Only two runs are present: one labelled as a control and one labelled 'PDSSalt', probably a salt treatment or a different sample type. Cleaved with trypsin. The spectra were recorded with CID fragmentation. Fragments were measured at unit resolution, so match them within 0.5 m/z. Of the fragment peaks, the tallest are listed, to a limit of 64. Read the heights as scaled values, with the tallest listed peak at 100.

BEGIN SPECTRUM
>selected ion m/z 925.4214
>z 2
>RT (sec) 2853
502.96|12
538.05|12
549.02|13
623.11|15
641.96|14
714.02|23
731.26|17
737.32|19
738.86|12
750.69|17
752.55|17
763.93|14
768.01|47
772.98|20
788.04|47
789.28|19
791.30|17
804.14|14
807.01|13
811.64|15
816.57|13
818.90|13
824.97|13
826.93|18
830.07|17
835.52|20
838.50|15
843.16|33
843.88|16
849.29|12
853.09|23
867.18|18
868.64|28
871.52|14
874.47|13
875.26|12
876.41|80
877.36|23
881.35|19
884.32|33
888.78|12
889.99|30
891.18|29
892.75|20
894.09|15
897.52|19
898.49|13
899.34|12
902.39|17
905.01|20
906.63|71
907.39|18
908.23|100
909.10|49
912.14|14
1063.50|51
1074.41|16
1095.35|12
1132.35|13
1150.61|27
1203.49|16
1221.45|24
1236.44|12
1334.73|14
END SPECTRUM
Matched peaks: y6 737.32, y14++ 768.01, b8 884.32, y9 1063.50, b10-H2O 1095.35, y10 1150.61, y11-H2O 1203.49, y11 1221.45, y12 1334.73
Suggested sequence: WEAELASPNDDGFDRK (good)
Mods: none
Error: +0.2 ppm
Explained intensity: 17%
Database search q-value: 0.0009
Measured neutral mass: 1848.828 Da
Residues whose order the peaks leave open: W1-E2, A3-E4, N9-D10, D11-K16